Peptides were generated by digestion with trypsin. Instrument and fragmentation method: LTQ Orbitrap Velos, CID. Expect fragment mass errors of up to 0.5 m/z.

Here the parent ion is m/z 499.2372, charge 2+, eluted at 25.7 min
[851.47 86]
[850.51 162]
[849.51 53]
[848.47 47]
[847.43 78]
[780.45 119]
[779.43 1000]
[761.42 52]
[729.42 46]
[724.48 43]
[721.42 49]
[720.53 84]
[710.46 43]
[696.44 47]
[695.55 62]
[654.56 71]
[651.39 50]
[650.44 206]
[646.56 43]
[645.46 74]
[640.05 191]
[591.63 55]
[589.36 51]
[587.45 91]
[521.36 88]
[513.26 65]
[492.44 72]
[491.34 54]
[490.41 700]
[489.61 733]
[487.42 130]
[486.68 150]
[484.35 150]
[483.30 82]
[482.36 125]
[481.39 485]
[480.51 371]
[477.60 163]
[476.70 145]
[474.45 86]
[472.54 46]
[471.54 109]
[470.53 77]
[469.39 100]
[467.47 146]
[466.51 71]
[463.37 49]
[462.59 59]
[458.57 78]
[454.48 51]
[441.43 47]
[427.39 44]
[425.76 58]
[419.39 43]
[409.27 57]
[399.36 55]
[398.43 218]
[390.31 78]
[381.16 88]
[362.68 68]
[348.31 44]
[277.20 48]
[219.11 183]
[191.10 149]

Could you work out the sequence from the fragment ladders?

Precursor: m/z 499.2372; charge: 2+; neutral mass: 996.460 Da.

y fragments, read from the C-terminus, starting with one water and one proton (19.018):
y 521.36: +502.34 = a stretch of undetermined residues
y 650.44: +129.08 = E
y 779.43: +128.99 = E
y 850.51: +71.08 = A
From: last y ion; to: whole peptide (MH+); difference: 146.96 = F

b series, N-terminal residue first, counted from a proton (1.007):
b2 219.11: +218.10 = a gap, perhaps A + F, or A + M(+15.99), or C + D, or M + S
b3 348.31: +129.20 = E
b 851.47: +503.16 = a stretch of undetermined residues
MH+ - H2O - last b ion: 127.99 = K/Q

Given the precursor mass, the b ion at 851.47 and the y ion at 521.36 break bonds that are 374.36 apart: a stretch of undetermined residues

What the steps support is FAEE[374.36](K/Q); they leave the rest open.

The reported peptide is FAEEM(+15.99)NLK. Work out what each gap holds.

M(+15.99)NL weighs 374.162, for the gap of 374.36.
Peptide mass: 996.459 Da (calculated).

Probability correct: 99%
Assignments: 779.43 y6 | 650.44 y5 | 219.11 b2 | 850.51 y7 | 191.10 a2 | 780.45 y6 M+1 | 521.36 y4 | 851.47 b7 | 390.31 y6++ | 425.76 y7++ | 761.42 y6-H2O | 651.39 y5 M+1 | 348.31 b3